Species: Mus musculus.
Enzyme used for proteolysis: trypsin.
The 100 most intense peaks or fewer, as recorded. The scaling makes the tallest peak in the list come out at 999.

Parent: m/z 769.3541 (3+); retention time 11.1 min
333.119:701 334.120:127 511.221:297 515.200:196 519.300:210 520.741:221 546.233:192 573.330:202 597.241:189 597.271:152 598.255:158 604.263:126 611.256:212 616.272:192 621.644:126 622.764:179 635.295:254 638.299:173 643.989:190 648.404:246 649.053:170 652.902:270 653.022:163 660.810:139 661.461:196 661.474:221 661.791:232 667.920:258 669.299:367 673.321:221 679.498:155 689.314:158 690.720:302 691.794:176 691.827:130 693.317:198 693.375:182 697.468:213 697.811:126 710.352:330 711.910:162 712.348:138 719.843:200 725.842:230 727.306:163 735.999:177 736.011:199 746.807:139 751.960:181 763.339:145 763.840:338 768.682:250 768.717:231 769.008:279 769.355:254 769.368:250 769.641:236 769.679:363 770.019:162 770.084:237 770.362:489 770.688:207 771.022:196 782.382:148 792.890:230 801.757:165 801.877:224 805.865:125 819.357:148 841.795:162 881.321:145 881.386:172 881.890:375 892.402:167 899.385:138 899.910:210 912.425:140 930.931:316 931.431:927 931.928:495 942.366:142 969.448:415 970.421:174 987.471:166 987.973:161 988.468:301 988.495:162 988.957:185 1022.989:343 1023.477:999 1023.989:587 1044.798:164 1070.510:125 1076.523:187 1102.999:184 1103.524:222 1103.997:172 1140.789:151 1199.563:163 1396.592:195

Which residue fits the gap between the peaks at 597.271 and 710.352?
The gap comes to 113.081. The residue that fits is leucine or isoleucine (L/I), residue mass 113.084.

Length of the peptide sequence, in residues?
Residues: 21.

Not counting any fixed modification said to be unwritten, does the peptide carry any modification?
Modified: yes (carbamidomethylation on C2, carbamidomethylation on C6 and carbamidomethylation on H7).

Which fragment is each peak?
y5 597.271; y6 +L 710.352; y8 +MA 912.425; y9 +G 969.448; y10^2+ +A 520.741; y16^2+ 881.386; y17^2+ +V 930.931; y18^2+ +I 987.471; y19^2+ +A 1022.989; y20^2+ +C[+57.0215] 1102.999; b3 +TC[+57.0215]A 333.119; b7 899.385; b12^2+ 669.299; b13^2+ +G 697.811; b14^2+ +M 763.339; y6-NH3 693.317; b13-NH3^2+ 689.314; precursor^3+ 769.355; b3 13C 334.120; y18^2+ 13C 987.973; y18^2+ 13C2 988.468

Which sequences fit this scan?
TC[+57.0215]AIVC[+57.0215]H[+57.0215]PNGVAGMALSYDGR - 90%

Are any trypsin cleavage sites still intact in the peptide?
The peptide contains none.

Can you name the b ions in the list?
b3, b7, b12, b13 and b14.

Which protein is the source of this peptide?
Cilia- and flagella-associated protein 251 (Cfap251, E9Q743), residues 1034 to 1054.

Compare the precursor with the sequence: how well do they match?
Calculation gives m/z 769.3540, hence an error of +0.1 ppm.